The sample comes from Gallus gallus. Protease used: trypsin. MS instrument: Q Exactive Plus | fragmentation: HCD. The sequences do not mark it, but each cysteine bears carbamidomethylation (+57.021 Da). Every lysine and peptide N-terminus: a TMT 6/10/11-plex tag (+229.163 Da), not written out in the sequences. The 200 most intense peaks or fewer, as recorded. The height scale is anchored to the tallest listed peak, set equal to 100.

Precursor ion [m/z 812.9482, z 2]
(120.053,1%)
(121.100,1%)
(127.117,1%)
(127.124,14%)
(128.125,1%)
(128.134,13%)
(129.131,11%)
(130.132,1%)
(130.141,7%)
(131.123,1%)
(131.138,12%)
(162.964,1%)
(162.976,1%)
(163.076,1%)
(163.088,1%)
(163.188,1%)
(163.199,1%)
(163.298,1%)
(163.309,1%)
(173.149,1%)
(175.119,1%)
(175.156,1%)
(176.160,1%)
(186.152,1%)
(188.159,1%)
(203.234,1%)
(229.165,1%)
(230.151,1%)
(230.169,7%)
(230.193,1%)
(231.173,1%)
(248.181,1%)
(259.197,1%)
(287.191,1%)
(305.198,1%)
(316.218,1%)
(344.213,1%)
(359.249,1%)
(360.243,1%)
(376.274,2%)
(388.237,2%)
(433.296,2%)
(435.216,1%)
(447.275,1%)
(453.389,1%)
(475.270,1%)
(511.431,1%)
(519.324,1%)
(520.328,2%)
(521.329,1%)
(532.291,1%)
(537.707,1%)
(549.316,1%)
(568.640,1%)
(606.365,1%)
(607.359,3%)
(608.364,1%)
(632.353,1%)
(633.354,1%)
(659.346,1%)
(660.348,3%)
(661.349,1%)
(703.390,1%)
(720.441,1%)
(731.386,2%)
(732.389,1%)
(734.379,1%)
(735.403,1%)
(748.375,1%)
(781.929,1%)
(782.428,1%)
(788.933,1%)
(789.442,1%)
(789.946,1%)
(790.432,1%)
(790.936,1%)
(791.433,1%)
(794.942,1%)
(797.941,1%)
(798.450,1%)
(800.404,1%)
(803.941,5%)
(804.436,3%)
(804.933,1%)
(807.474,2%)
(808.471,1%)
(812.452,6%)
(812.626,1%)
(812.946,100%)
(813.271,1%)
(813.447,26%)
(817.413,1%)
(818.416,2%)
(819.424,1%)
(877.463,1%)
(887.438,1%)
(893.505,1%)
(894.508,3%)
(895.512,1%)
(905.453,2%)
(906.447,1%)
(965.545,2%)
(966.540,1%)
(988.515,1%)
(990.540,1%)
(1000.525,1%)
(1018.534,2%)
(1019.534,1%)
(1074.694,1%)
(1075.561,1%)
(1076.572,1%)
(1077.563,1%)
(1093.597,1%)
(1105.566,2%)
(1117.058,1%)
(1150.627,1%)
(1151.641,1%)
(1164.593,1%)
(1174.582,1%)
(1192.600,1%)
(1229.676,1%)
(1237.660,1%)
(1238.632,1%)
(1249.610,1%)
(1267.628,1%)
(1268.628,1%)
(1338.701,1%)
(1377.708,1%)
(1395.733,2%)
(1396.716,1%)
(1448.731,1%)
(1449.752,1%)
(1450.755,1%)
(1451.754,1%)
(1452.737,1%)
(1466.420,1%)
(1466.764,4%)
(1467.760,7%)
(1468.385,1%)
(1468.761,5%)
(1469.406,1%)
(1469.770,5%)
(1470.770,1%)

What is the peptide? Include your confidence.
GTSGQASSLSSGK
ID confidence: 0.99

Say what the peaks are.
| m/z | ion |
|---|---|
| 376.274 | y1 |
| 433.296 | y2 |
| 520.328 | y3 |
| 607.359 | y4 |
| 720.441 | y5 |
| 807.474 | y6 |
| 894.508 | y7 |
| 965.545 | y8 |
| 1093.597 | y9 |
| 1150.627 | y10 |
| 1237.660 | y11 |
| 1338.701 | y12 |
| 287.191 | b1 |
| 388.237 | b2 |
| 475.270 | b3 |
| 532.291 | b4 |
| 660.348 | b5 |
| 731.386 | b6 |
| 818.416 | b7 |
| 905.453 | b8 |
| 1018.534 | b9 |
| 1105.566 | b10 |
| 1192.600 | b11 |
| 1249.610 | b12 |
| 359.249 | y1-NH3 |
| 1076.572 | y9-NH3 |
| 800.404 | b7-H2O |
| 887.438 | b8-H2O |
| 1000.525 | b9-H2O |
| 1174.582 | b11-H2O |
| 259.197 | a1 |
| 360.243 | a2 |
| 447.275 | a3 |
| 632.353 | a5 |
| 703.390 | a6 |
| 990.540 | a9 |
| 1077.563 | a10 |
| 803.941 | precursor-H2O 2+ |
| 812.946 | precursor 2+ |
| 230.169 | whole tag |
| 127.124 | reporter ion |
| 128.125 | reporter ion |
| 128.134 | reporter ion |
| 129.131 | reporter ion |
| 130.132 | reporter ion |
| 130.141 | reporter ion |
| 131.138 | reporter ion |
| 231.173 | whole tag M+1 |
| 521.329 | y3 M+1 |
| 608.364 | y4 M+1 |
| 633.354 | a5 M+1 |
| 661.349 | b5 M+1 |
| 732.389 | b6 M+1 |
| 804.436 | precursor-H2O 2+ M+1 |
| 804.933 | precursor-H2O 2+ M+2 |
| 808.471 | y6 M+1 |
| 813.447 | precursor 2+ M+1 |
| 819.424 | b7 M+1 |
| 895.512 | y7 M+1 |
| 966.540 | y8 M+1 |
| 1019.534 | b9 M+1 |